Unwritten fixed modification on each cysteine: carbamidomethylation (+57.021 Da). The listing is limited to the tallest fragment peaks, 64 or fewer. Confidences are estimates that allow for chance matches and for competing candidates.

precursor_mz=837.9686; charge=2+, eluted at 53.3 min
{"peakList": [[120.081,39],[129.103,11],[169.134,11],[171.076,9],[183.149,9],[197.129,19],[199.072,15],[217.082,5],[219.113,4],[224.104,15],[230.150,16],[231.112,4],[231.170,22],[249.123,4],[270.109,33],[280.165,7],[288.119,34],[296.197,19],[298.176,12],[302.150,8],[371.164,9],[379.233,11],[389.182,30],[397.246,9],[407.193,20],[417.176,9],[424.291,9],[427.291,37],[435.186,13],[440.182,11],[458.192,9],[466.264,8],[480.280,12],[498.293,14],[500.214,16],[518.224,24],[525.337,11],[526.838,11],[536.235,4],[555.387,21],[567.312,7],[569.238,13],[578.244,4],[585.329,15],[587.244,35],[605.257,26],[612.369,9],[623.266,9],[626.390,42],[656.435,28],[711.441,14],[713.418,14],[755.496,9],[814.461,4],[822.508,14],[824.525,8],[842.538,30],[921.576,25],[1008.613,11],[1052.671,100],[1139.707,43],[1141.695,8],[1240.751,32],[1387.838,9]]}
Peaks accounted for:
| m/z | ion |
|---|---|
| 120.081 | immonium F |
| 169.134 | PV-CO internal |
| 197.129 | PV internal |
| 199.072 | b2-H2O |
| 217.082 | b2 |
| 219.113 | AF internal |
| 230.150 | TK internal |
| 231.112 | FT-H2O internal |
| 231.170 | y2 |
| 249.123 | FT internal |
| 270.109 | b3-H2O |
| 280.165 | SPI-H2O internal |
| 288.119 | b3 |
| 296.197 | PVV internal |
| 298.176 | SPI internal |
| 397.246 | PISV internal |
| 407.193 | a4 |
| 417.176 | b4-H2O |
| 424.291 | KPVV internal |
| 427.291 | y4 |
| 435.186 | b4 |
| 498.293 | PISVT internal |
| 518.224 | b5-H2O |
| 526.838 | y10^2+ |
| 536.235 | b5 |
| 555.387 | y5 |
| 605.257 | b6-H2O |
| 612.369 | y12-NH3^2+ |
| 623.266 | b6 |
| 626.390 | PISVTK internal |
| 656.435 | y6 |
| 755.496 | y7 |
| 824.525 | y8-H2O |
| 842.538 | y8 |
| 1052.671 | y10 |
| 1139.707 | y11 |
| 1240.751 | y12 |
Putative IDs: {"ESAFTSPISVTKPVVL": 0.99}
Modified residues: none
Monoisotopic mass: 1673.9240 Da
Backbone bonds with an ion: 11 of 15
Protein: Vasculin-like protein 1 (GPBP1L1, Q9HC44)
Taxon: Homo sapiens
Precursor neutral mass: 1673.923 Da
Order not shown by the fragments: E1-S2, P7-I8, P13-V14, V15-L16

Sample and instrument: Organism of origin: Homo sapiens. Fragmented by HCD.